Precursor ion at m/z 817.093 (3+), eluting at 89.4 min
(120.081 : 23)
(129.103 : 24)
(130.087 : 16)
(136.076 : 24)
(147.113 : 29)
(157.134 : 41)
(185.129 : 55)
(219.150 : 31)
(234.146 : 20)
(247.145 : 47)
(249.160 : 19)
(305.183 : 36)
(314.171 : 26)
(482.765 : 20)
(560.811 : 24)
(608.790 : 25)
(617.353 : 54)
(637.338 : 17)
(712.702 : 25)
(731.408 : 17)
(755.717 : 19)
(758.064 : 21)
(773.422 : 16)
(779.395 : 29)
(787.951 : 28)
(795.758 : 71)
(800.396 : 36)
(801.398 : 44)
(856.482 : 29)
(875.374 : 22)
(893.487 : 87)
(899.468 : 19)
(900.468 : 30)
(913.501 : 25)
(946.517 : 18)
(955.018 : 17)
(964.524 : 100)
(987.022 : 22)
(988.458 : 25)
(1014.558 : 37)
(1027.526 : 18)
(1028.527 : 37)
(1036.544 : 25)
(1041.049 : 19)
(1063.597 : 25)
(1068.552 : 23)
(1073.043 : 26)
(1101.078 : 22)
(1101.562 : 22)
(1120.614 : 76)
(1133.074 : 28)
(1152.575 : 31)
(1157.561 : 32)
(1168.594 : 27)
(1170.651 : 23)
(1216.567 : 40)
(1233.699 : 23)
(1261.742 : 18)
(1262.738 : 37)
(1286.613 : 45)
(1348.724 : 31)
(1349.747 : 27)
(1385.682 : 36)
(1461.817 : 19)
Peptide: IAEYM[+15.9949]NHLIDIGVAGFRIDASK
Confidence: about even
Could also be: IAEYM[+15.9949]NHLIDIGVAGFRLDASK, about even
Observed mass: 2448.257 Da
Identified fragments under the best match:
- immonium F, 120.081
- y(1)-H2O, 129.103
- y(1)-NH3, 130.087
- immonium Y, 136.076
- y(1), 147.113
- a(2), 157.134
- b(2), 185.129
- y(2), 234.146
- y(3), 305.183
- b(3), 314.171
- y(9)++, 482.765
- y(11)++, 560.811
- b(10)++, 608.790
- y(12)++, 617.353
- y(19)+++, 712.702
- y(14)++, 731.408
- y(20)+++, 755.717
- y(21)+++, 779.395
- y(15)++, 787.951
- precursor-CH4SO+++, 795.758
- y(16)++, 856.482
- b(7), 875.374
- y(8), 893.487
- y(17)++, 913.501
- y(9)-H2O, 946.517
- y(18)-CH4SO++, 955.018
- y(9), 964.524
- y(18)++, 987.022
- b(8), 988.458
- y(10), 1063.597
- y(19)++, 1068.552
- b(19)++, 1073.043
- y(20)-CH4SO++, 1101.078
- y(11), 1120.614
- y(20)++, 1133.074
- b(10)-CH4SO, 1152.575
- y(21)++, 1168.594
- b(10), 1216.567
- y(12), 1233.699
- y(13), 1348.724
- y(14), 1461.817

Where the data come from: Species of origin: Homo sapiens. Experimental condition: material: saliva; clinical group: healthy. The proteins were cleaved with trypsin. MS2 fragmentation method: HCD.